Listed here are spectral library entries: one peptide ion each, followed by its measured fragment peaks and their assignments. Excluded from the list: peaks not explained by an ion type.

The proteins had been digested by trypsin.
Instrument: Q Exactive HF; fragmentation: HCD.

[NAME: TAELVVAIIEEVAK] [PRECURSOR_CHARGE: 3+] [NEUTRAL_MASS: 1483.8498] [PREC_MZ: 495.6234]
145.097/22 = a2, 147.112/16 = y1, 157.133/18 = int. AI-28, 173.092/24 = b2, 185.128/11 = int. AI, 199.180/10 = int. II-28, 201.087/9 = int. AE, 215.139/16 = int. EL-28,
218.149/35 = y2, 227.175/12 = int. II, 243.134/30 = int. EL, 259.093/14 = int. EE, 284.124/7 = b3-18, 302.135/36 = b3, 314.171/14 = int. AEL, 317.219/24 = y3,
340.148/8 = int. EEV-18, 358.161/9 = int. EEV, 372.178/27 = int. IEE, 397.209/15 = b4-18, 415.219/55 = b4, 446.261/27 = y4, 471.244/13 = int. IEEV, 485.264/10 = int. IIEE,
514.287/38 = b5, 557.296/10 = y5-18, 575.304/70 = y5, 613.353/12 = b6, 666.380/10 = b7-18, 688.387/100 = y6, 801.473/25 = y7, 872.511/18 = y8
Certainty: 0.99

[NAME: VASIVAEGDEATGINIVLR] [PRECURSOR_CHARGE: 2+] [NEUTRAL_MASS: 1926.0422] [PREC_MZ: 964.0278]
171.112/28 = b2, 173.128/11 = int. SI-28, 175.119/8 = y1, 201.123/11 = int. SI, 213.160/9 = int. IV, 240.135/33 = b3-18, 254.150/13 = int. ASI-18, 258.146/33 = b3,
272.160/9 = int. ASI, 288.202/12 = y2, 343.233/24 = a4, 353.218/54 = b4-18, 371.231/45 = b4, 387.275/8 = y3, 452.288/11 = b5-18, 614.401/20 = y5,
784.506/28 = y7, 885.550/39 = y8, 956.592/32 = y9, 1085.633/47 = y10, 1200.648/26 = y11, 1257.681/100 = y12, 1369.707/13 = y13-17, 1386.719/69 = y13,
1457.766/97 = y14, 1556.843/39 = y15
Certainty: 0.99

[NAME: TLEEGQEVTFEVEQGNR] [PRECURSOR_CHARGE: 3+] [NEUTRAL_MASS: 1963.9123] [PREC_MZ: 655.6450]
120.081/91 = imm. F, 175.118/20 = y1, 183.113/9 = int. VT-18, 186.087/11 = int. GQ, 187.144/94 = a2, 201.123/15 = int. VT, 215.139/31 = b2, 221.128/21 = int. TF-28,
229.118/11 = int. EV, 249.124/25 = int. TF, 277.119/27 = int. FE, 289.164/8 = y2, 297.118/11 = int. EGQ-18, 315.131/17 = int. EGQ, 344.182/12 = b3, 346.183/45 = y3,
378.164/14 = int. TFE, 457.217/23 = y4-17, 474.241/62 = y4, 585.272/16 = y5-18, 586.264/18 = y5-17, 603.283/100 = y5, 640.299/12 = b6-18, 658.308/17 = b6,
702.355/83 = y6, 769.339/15 = b7-18, 770.329/12 = b7-17, 787.348/27 = b7, 813.390/20 = y7-18, 831.394/62 = y7, 886.419/10 = b8, 969.457/14 = b9-18,
978.457/52 = y8, 1061.490/10 = y9-18, 1079.505/46 = y9
Certainty: 0.99

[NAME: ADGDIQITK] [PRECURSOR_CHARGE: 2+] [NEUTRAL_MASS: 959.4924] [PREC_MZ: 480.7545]
129.102/40 = y1-18, 130.086/23 = y1-17, 147.112/42 = y1, 159.076/52 = a2, 187.071/55 = b2, 215.139/13 = int. IT, 216.098/67 = a3, 230.152/10 = y2-18,
242.150/28 = int. IQ, 248.162/61 = y2, 286.139/17 = int. GDI, 288.082/18 = int. DGD, 359.118/14 = b4, 361.244/55 = y3, 401.166/12 = int. DGDI, 414.199/24 = int. GDIQ,
471.294/17 = y4-18, 472.280/17 = y4-17, 489.304/33 = y4, 602.388/67 = y5, 717.401/14 = y6, 774.436/100 = y7, 871.456/20 = y8-18, 889.466/35 = y8
Certainty: 0.99

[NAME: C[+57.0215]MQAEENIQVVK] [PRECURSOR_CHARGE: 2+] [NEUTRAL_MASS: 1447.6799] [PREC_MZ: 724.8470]
129.102/39 = y1-18, 133.043/38 = a1, 147.112/39 = y1, 246.179/40 = y2, 264.083/100 = a2, 292.078/79 = b2, 420.138/64 = b3, 473.311/41 = y4,
829.475/34 = y7, 958.527/55 = y8, 1029.560/81 = y9, 1140.612/45 = y10-17, 1157.624/35 = y10
Certainty: 0.99